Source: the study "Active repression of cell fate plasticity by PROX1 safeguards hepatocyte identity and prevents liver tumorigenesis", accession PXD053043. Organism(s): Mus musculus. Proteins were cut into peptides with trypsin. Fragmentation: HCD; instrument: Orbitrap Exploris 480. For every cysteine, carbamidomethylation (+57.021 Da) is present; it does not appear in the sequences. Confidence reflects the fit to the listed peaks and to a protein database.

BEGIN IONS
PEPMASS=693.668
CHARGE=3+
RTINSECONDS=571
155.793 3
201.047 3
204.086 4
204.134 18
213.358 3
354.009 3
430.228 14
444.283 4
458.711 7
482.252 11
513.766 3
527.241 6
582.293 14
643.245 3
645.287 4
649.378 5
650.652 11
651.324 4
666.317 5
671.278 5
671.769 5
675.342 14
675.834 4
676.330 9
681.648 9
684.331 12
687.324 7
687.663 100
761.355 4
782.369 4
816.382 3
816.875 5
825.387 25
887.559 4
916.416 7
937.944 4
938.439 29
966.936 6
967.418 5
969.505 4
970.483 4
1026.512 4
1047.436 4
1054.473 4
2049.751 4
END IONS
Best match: EGSNKERDHGPNSLQPEGK
P(correct): 99%
Lower-ranked matches: none close
Modified residues: none
Molecular formula: C84H135N29O33
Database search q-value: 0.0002
Source protein: Prospero homeobox protein 1 (Prox1, P48437)
Protein's organism: Mus musculus
Identified fragments: 204.134 y2+ | 430.228 y4+ | 969.505 y9+ | 1026.512 y10+ | 513.766 y10++ | 582.293 y11++ | 782.369 y14++ | 650.652 y18+++ | 645.287 b6+ | 916.416 b8+ | 458.711 b8++ | 527.241 b9++ | 761.355 b14++ | 825.387 b15++ | 938.439 b17++ | 966.936 b18++ | 816.382 b15-H2O++ | 816.875 b15-NH3++ | 687.663 precursor-H2O+++